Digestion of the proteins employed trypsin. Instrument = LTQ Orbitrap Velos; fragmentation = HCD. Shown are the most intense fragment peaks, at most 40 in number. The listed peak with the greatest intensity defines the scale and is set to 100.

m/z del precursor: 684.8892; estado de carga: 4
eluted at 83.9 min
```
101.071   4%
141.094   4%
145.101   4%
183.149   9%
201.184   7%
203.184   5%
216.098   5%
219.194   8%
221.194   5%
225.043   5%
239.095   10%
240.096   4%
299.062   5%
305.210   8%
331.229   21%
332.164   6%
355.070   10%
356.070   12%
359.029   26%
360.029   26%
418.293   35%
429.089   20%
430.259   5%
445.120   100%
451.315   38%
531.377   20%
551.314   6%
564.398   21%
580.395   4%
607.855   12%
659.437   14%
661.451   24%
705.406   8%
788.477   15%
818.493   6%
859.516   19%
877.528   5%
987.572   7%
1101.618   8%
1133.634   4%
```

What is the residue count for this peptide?
Number of residues: 19.

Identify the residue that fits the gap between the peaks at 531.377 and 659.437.
The gap is 128.060, which matches glutamine (Q), residue mass 128.059.

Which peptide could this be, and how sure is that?
- [iTRAQ8plex]-ILQEAQNLM[Oxidation]ALTNVDTPLK[iTRAQ8plex]	confident, 99%

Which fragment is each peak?
451.315 y1+; 418.293 b1+; 661.451 y3+; 331.229 y3++; 564.398 y2+; 531.377 b2+; 859.516 b5+; 788.477 b4+; 659.437 b3+; 1101.618 b7+; 305.210 whole tag; 987.572 b6+; 332.164 int LM[Oxidation]A; 430.259 y5-H2O++; 877.528 y5+; 216.098 int TN; 101.071 Q immonium